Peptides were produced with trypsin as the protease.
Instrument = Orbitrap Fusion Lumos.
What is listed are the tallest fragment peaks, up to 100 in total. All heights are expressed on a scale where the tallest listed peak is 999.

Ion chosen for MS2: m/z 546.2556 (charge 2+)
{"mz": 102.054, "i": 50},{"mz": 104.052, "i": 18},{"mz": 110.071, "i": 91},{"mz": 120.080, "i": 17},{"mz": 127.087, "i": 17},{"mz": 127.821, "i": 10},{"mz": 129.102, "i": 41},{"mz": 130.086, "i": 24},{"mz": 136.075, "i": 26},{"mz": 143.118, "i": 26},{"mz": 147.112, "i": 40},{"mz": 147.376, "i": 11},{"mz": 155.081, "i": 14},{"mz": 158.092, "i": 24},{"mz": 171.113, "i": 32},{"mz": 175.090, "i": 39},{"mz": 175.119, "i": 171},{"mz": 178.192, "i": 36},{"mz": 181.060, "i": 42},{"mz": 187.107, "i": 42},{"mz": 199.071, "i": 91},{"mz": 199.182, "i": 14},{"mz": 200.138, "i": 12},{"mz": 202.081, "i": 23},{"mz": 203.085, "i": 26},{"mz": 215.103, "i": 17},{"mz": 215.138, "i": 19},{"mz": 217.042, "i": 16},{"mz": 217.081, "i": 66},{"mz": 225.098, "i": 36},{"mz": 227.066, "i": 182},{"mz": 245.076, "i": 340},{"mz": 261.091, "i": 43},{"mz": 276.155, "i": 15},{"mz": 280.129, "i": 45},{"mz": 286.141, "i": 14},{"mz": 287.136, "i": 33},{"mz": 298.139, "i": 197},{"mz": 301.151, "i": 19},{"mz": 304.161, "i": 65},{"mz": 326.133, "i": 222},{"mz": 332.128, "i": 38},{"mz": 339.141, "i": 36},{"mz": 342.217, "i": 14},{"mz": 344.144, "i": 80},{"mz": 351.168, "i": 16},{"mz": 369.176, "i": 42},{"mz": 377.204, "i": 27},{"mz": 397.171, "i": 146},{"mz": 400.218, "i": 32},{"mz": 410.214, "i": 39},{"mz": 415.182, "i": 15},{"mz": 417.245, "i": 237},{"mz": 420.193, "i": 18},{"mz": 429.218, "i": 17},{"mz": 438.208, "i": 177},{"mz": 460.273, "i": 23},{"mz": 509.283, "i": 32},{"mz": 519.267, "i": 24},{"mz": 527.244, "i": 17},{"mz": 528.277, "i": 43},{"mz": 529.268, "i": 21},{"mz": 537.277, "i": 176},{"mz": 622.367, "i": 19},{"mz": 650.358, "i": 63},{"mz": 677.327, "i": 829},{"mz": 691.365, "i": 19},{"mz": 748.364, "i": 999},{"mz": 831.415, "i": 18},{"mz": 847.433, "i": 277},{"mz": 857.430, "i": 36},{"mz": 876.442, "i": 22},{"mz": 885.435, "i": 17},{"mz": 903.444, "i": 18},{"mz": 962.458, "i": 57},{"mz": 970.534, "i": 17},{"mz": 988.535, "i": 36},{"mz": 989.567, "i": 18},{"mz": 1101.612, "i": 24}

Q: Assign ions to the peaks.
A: 748.364 = y6 | 677.327 = y5 | 245.076 = b2 | 847.433 = y7 | 417.245 = y3 | 326.133 = b3-H2O | 227.066 = b2-H2O | 175.119 = y1 | 397.171 = b4-H2O | 344.144 = b3 | 217.081 = a2 | 304.161 = y2 | 962.458 = y8 | 102.054 = a1 | 261.091 = ME internal | 528.277 = y4-H2O | 187.107 = DV-CO internal | 175.090 = AM-CO internal | 332.128 = AME internal | 287.136 = y2-NH3 | 171.113 = VA internal | 400.218 = y3-NH3 | 143.118 = VA-CO internal | 203.085 = AM internal | 158.092 = y1-NH3 | 104.052 = imm(M) | 215.103 = DV internal | 415.182 = b4 | 286.141 = DVA internal

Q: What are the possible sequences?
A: EDVAMELER
Confidence: 0.99

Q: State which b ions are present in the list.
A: b2, b3 and b4.

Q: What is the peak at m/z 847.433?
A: For m/z 847.433, the assignment is y7: the last 7 residues (VAMELER), charge 1+.

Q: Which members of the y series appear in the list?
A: y1, y2, y3, y5, y6, y7 and y8.

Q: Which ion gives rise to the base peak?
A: The ion y6 gives the peak at m/z 748.364; it corresponds to the last 6 residues (AMELER), charge 1+.